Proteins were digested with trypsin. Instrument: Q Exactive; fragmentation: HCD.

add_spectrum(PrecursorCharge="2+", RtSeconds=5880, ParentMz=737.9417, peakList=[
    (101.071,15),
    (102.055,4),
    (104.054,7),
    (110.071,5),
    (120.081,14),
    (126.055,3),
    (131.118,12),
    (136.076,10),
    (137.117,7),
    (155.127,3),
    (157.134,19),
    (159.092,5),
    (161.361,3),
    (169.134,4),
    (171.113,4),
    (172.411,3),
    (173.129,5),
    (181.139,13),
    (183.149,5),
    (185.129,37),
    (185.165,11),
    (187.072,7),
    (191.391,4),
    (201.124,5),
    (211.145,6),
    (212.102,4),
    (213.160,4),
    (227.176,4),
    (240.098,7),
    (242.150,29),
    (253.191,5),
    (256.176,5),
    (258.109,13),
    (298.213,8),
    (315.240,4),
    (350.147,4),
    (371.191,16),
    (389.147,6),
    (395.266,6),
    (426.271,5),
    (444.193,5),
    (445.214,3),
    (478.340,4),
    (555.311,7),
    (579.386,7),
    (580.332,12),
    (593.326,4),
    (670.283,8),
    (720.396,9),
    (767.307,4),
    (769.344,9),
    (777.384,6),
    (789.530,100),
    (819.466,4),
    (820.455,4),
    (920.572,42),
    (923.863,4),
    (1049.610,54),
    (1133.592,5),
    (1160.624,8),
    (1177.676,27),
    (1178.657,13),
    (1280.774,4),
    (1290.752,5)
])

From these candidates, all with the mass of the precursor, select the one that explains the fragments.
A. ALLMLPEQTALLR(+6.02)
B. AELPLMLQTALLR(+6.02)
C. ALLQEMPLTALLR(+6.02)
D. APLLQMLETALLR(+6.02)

Option: C; peptide: ALLQEMPLTALLR(+6.02).

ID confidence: 99%
Fragment ions: 101.071 -> Q immonium | 102.055 -> E immonium | 104.054 -> M immonium | 157.134 -> a2 | 181.139 -> y1 | 183.149 -> PL-28 internal | 185.129 -> b2 | 211.145 -> PL internal | 227.176 -> LL internal | 240.098 -> QE-18 internal | 242.150 -> LQ internal | 258.109 -> QE internal | 298.213 -> b3 | 371.191 -> LQE internal | 389.147 -> QEM internal | 395.266 -> y7(2+) | 426.271 -> b4 | 478.340 -> y4 | 555.311 -> b5 | 579.386 -> y5 | 580.332 -> y10-18(2+) | 789.530 -> y7 | 920.572 -> y8 | 1049.610 -> y9 | 1160.624 -> y10-17 | 1177.676 -> y10 | 1290.752 -> y11